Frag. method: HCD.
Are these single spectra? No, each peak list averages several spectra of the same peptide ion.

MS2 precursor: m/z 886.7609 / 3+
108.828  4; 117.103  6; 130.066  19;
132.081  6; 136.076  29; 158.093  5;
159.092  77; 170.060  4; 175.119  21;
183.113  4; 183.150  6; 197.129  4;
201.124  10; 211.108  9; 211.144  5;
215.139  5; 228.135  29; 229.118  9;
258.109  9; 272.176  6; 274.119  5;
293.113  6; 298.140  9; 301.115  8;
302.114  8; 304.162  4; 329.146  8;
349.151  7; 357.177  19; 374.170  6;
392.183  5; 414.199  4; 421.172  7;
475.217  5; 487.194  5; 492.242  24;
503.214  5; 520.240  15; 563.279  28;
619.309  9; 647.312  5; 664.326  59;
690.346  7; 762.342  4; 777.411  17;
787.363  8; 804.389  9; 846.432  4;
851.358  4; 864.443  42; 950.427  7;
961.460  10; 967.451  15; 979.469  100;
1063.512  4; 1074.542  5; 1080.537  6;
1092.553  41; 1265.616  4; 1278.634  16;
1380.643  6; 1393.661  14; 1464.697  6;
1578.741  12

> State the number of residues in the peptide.
Length: 23 residues.

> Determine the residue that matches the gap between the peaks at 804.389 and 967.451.
The distance between the peaks is 163.062, which fits the residue mass of tyrosine (Y), 163.063.

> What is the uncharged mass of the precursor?
2657.261 Da, obtained as 3 × (m/z − 1.00728).

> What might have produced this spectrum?
VQEYVANYINADWIDSLTATSER
Match confidence: 99%

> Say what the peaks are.
979.469 -> y9, 159.092 -> immonium W, 664.326 -> y6, 864.443 -> y8, 1092.553 -> y10, 228.135 -> b2, 136.076 -> immonium Y, 563.279 -> y5, 492.242 -> y4, 175.119 -> y1, 357.177 -> b3, 777.411 -> y7, 1278.634 -> y11, 967.451 -> b8, 520.240 -> b4, 1393.661 -> y12, 1578.741 -> y14, 201.124 -> internal SL, 961.460 -> y9-H2O, 258.109 -> internal QE, 619.309 -> b5, 804.389 -> b7, 229.118 -> internal ID, 211.108 -> b2-NH3, 301.115 -> internal NAD, 787.363 -> b7-NH3, 302.114 -> internal DW, 349.151 -> internal ANY, 950.427 -> b8-NH3, 421.172 -> internal QEY, 690.346 -> b6, 1380.643 -> b12, 374.170 -> y3-NH3, 293.113 -> internal EY, 1464.697 -> y13, 1080.537 -> b9, 392.183 -> internal EYV, 475.217 -> y4-NH3, 503.214 -> b4-NH3, 1074.542 -> y10-H2O, 487.194 -> internal NADW, 158.093 -> y1-NH3, 274.119 -> internal DW-CO, 215.139 -> internal LT, 414.199 -> internal INAD, 197.129 -> internal LT-H2O, 304.162 -> y2, 1063.512 -> b9-NH3, 183.113 -> internal SL-H2O, 1265.616 -> b11

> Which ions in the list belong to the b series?
b2, b3, b4, b5, b6, b7, b8, b9, b11 and b12.

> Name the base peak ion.
The peak at m/z 979.469 belongs to y9, i.e. the last 9 residues (DSLTATSER), charge 1+.

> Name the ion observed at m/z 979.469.
The peak at m/z 979.469 is the ion y9, which here means the last 9 residues (DSLTATSER), charge 1+.

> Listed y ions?
y1, y2, y4, y5, y6, y7, y8, y9, y10, y11, y12, y13 and y14.